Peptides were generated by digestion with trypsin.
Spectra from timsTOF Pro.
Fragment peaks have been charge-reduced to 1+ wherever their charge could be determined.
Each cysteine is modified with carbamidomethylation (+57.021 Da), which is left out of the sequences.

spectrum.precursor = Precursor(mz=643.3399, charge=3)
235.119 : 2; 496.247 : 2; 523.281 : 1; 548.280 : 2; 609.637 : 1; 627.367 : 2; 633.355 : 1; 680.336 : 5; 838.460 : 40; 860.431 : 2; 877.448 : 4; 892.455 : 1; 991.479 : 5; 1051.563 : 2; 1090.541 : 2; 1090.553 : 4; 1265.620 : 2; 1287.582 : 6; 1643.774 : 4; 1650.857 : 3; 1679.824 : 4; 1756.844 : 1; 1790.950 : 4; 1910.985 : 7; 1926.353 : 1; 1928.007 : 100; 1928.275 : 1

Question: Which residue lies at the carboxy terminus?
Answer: The residue is lysine (K).

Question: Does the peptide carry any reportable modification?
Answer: Yes. The peptide carries the following: hydroxyisobutyrylation on K7.

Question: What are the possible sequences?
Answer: HPELADK(+86.04)NVPNLHVMK
Estimated probability: 90%

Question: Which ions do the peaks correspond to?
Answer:
precursor: 1928.007
y7: 838.460
b8: 991.479
b9: 1090.553
b7: 877.448
y15: 1790.950
b14: 1650.857
b8^2: 496.247
y5: 627.367
b5: 548.280
y9: 1051.563
b2: 235.119
y10^2: 633.355